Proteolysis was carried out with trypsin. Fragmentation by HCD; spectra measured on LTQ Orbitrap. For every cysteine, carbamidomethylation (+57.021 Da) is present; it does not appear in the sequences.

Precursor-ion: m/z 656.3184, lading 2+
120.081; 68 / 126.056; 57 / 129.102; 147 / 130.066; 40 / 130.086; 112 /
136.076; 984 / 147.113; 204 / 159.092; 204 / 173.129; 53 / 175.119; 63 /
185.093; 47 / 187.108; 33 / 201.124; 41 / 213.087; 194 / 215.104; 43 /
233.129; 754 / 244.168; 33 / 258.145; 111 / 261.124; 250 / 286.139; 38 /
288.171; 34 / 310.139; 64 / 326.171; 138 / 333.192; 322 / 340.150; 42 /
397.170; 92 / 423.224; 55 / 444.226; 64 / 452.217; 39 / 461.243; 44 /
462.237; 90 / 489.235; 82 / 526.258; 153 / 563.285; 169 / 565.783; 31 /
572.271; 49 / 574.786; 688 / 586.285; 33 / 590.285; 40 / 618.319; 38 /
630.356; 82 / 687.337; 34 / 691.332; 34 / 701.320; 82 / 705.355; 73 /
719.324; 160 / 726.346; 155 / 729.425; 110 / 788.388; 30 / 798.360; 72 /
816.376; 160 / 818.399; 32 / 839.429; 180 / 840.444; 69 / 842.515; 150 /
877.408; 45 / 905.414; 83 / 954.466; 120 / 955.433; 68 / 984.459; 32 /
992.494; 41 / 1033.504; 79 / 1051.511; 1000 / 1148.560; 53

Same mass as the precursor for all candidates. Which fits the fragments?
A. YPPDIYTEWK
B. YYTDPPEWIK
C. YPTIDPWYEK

YPPDIYTEWK, option A. Matched b and y ions: 13 for A, 3 for B and 8 for C.

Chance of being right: 0.99
Matched peaks:
| m/z | ion |
|---|---|
| 129.10 | y1-H2O |
| 130.09 | y1-NH3 |
| 136.08 | Imm-Y |
| 147.11 | y1 |
| 159.09 | Imm-W |
| 185.09 | PD-CO internal |
| 213.09 | PD internal |
| 233.13 | a2 |
| 261.12 | b2 |
| 310.14 | PPD internal |
| 326.17 | PDI internal |
| 333.19 | y2 |
| 423.22 | PPDI internal |
| 444.23 | y3-H2O |
| 462.24 | y3 |
| 489.24 | PDIY internal |
| 526.26 | y8(2+) |
| 563.29 | y4 |
| 565.78 | y9-H2O(2+) |
| 574.79 | y9(2+) |
| 586.29 | b5 |
| 590.29 | PDIYT internal |
| 687.34 | PPDIYT internal |
| 719.32 | PDIYTE internal |
| 726.35 | y5 |
| 839.43 | y6 |
| 954.47 | y7 |
| 1033.50 | y8-H2O |
| 1051.51 | y8 |
| 1148.56 | y9 |